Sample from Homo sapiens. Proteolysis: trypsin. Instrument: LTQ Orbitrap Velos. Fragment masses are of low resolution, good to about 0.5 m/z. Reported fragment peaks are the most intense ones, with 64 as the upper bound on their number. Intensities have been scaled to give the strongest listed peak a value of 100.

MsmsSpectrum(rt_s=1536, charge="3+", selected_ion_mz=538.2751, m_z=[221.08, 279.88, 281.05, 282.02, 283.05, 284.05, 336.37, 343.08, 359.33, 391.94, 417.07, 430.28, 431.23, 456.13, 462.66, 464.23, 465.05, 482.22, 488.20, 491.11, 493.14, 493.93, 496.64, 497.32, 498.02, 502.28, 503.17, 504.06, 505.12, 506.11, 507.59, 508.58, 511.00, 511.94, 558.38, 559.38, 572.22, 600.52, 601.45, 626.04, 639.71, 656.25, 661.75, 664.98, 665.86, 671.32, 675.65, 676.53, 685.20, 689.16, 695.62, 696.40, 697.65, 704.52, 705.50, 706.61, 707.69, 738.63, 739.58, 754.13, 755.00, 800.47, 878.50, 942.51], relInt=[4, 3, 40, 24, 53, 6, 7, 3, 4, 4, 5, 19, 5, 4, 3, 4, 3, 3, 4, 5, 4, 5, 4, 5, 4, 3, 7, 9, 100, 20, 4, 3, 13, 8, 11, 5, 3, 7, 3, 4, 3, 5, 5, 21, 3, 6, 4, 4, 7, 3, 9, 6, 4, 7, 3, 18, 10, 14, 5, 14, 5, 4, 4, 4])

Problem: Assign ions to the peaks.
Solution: 359.33 = y3, 430.28 = y4, 558.38 = y5, 800.47 = y7, 664.98 = y12++, 738.63 = y13++, 572.22 = b5, 685.20 = b6, 942.51 = b8, 431.23 = y4 iso1, 559.38 = y5 iso1

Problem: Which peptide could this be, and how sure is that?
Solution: HM[+15.9949]EASLQELKASPR 0.99

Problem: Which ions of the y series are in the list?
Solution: y3, y4, y5, y7, y12 and y13.

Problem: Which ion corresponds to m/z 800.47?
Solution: Assignment for m/z 800.47: y7, i.e. the last 7 residues (ELKASPR), charge 1+.

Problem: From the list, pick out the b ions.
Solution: b5, b6 and b8.